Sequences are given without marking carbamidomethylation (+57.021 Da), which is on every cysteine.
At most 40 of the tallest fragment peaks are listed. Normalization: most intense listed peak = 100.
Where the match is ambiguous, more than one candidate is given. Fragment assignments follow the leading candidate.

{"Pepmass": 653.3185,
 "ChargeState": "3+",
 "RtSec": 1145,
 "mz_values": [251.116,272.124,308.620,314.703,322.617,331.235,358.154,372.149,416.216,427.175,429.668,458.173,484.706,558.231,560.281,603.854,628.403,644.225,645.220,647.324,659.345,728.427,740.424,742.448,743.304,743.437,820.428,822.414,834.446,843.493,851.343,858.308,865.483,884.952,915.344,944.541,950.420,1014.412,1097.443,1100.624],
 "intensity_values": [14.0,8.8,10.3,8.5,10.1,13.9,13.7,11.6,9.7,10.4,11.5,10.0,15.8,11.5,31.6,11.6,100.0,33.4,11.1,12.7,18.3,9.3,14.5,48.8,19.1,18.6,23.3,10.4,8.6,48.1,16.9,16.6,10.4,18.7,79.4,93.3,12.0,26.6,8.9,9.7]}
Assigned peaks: y3 at 331.235 | y6 at 628.403 | y6++ at 314.703 | y7 at 742.448 | y8 at 843.493 | y9 at 944.541 | y11 at 1100.624 | b4 at 427.175 | b6 at 644.225 | b6++ at 322.617 | b7 at 743.304 | b7++ at 372.149 | b8 at 858.308 | b8++ at 429.668 | b9 at 915.344 | b9++ at 458.173 | b10 at 1014.412 | b11++ at 558.231 | b9-CH4SO at 851.343 | b10-CH4SO at 950.420 | b11-H2O at 1097.443 | parent-H2O+++ at 647.324 | internal VDG at 272.124 | internal VTTN at 416.216
Best candidate: AHAM[+15.9949]GCVDGVTTNPSLLAK 99%
PTMs: oxidation on M4; Chemical formula: C81H136N24O28S2; Error: -3.1 ppm; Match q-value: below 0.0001; From protein: Probable transaldolase (tal, Q1CZW4); Observed mass: 1956.934 Da

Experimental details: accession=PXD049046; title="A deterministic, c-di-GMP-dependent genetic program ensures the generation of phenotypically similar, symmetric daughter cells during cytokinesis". Source species: Myxococcus xanthus. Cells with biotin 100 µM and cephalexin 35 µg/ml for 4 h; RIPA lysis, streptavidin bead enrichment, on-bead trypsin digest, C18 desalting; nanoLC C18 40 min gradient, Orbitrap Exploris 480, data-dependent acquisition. Recorded for this sample: material: cells; treatment: biotin 100 µM and cephalexin 35 µg/ml; time: 4 h; medium: 1% CTT liquid medium; extract: streptavidin enrichment of biotinylated proteins, on-bead tryptic digest. Proteolysis was carried out with trypsin. Acquisition details: instrument Orbitrap Exploris 480, fragmentation HCD.